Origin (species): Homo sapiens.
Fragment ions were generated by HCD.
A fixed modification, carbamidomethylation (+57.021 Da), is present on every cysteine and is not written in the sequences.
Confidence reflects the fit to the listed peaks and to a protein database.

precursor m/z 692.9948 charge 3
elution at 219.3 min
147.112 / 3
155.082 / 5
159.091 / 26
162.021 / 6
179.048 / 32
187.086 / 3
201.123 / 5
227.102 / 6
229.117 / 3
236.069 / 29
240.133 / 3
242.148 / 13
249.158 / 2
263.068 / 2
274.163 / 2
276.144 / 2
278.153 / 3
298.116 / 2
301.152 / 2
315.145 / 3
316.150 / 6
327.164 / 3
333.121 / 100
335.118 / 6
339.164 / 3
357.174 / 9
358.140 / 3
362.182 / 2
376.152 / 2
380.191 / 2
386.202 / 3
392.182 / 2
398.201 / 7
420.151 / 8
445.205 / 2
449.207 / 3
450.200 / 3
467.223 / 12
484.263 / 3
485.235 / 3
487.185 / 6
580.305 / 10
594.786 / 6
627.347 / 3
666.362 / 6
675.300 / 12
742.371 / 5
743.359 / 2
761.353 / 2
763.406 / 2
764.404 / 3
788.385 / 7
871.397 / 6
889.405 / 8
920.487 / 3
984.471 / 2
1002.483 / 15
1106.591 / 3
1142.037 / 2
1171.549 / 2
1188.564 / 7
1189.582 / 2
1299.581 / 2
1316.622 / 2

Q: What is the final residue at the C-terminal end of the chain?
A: Cysteine [C].

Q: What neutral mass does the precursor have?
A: 2075.963 Da, found by subtracting 1.00728 from the m/z and multiplying the difference by 3.

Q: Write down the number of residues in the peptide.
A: Number of residues: 18.

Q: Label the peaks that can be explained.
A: internal PG = 155.082; Imm-W = 159.091; y1 = 179.048; internal SL = 201.123; internal LD = 229.117; y2 = 236.069; b2 = 242.148; internal DM[Oxidation] = 263.068; internal WQ = 315.145; internal DLS = 316.150; y3 = 333.121; internal LQD = 357.174; internal DM[Oxidation]L = 376.152; b4 = 386.202; y4 = 420.151; b6 = 627.347; b7 = 742.371; y7 = 761.353; b8-H2O = 871.397; b8 = 889.405; b9-H2O = 984.471; b9 = 1002.483; b10-NH3 = 1171.549; b10 = 1188.564; b11-NH3 = 1299.581; b11 = 1316.622

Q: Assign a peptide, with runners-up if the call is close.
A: LQGSLQDM[Oxidation]LWQLDLSPGC, firm, 99%